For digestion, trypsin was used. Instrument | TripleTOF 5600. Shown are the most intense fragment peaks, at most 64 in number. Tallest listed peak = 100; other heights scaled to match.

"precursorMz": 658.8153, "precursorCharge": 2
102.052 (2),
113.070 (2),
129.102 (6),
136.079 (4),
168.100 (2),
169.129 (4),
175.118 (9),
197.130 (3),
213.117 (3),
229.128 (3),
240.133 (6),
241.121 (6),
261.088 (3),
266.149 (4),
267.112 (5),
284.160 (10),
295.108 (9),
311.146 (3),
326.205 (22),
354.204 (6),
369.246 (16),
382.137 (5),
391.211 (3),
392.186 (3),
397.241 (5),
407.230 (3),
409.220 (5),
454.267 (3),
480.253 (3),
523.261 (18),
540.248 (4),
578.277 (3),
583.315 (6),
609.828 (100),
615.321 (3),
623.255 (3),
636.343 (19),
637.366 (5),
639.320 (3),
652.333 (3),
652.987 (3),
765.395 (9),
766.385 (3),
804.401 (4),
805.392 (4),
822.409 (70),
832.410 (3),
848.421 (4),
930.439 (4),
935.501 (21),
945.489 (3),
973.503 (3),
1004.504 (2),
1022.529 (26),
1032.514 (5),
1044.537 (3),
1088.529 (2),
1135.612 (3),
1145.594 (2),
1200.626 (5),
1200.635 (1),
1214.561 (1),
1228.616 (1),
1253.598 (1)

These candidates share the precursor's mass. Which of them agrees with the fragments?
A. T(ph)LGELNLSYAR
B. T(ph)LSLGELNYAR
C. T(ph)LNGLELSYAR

Answer B: T(ph)LSLGELNYAR. Tally of matched b and y ions: 5 for A, 11 for B and 5 for C.

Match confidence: 99%
Peak annotations:
p-H3PO4++: 609.83
y7+: 822.41
y9+: 1022.53
y8+: 935.50
y5+: 636.34
y4+: 523.26
b3-H3PO4+: 284.16
y6+: 765.40
b2+: 295.11
y1+: 175.12
b6-H3PO4+: 583.32
b3+: 382.14
y3+: 409.22
b4-H3PO4+: 397.24
a2+: 267.11
y7-H2O+: 804.40
y7-NH3+: 805.39
y3-NH3+: 392.19
b2-H3PO4+: 197.13
y10+: 1135.61
b5-H3PO4+: 454.27
y3-H2O+: 391.21
y2-NH3+: 229.13
b9-H3PO4+: 973.50
b10-H3PO4+: 1044.54
y9-H2O+: 1004.50